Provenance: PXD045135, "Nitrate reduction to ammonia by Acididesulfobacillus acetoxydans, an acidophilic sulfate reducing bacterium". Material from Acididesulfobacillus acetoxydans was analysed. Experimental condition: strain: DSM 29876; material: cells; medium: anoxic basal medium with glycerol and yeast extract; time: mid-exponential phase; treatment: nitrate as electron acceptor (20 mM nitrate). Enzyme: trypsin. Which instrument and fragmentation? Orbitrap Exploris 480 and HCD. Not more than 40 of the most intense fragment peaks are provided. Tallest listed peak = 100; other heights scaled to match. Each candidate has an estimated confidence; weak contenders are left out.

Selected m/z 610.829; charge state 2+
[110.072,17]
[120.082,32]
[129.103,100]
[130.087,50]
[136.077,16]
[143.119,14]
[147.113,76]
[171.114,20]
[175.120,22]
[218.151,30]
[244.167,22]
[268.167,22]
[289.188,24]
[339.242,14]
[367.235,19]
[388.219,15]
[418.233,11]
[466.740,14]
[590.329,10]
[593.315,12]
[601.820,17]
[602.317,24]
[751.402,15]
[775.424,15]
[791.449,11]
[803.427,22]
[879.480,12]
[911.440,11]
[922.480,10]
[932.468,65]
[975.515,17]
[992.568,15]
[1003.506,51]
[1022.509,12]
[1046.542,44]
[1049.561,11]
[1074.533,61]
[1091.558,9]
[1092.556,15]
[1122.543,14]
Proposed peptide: FWREAIEAAK (0.90)
Modified residues: none; Theoretical neutral mass: 1219.6350 Da; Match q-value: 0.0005; Protein match: nitrate reductase (quinone) (DEACI_1355, A0A8S0WF62); Location: 124-133; Observed mass: 1219.643 Da; Residues whose order the peaks leave open: F1-I6
Peak assignments:
[110.072,17] (?)
[120.082,32] (immonium F)
[129.103,100] (y1-H2O+)
[130.087,50] (y1-NH3+)
[136.077,16] (?)
[143.119,14] (?)
[147.113,76] (y1+)
[171.114,20] (?)
[175.120,22] (?)
[218.151,30] (y2+)
[244.167,22] (?)
[268.167,22] (?)
[289.188,24] (y3+)
[339.242,14] (?)
[367.235,19] (?)
[388.219,15] (?)
[418.233,11] (y4+)
[466.740,14] (b7++)
[590.329,10] (?)
[593.315,12] (?)
[601.820,17] (parent-H2O++)
[602.317,24] (parent-NH3++)
[751.402,15] (?)
[775.424,15] (a6+)
[791.449,11] (?)
[803.427,22] (b6+)
[879.480,12] (?)
[911.440,11] (?)
[922.480,10] (?)
[932.468,65] (b7+)
[975.515,17] (a8+)
[992.568,15] (?)
[1003.506,51] (b8+)
[1022.509,12] (?)
[1046.542,44] (a9+)
[1049.561,11] (?)
[1074.533,61] (b9+)
[1091.558,9] (?)
[1092.556,15] (?)
[1122.543,14] (?)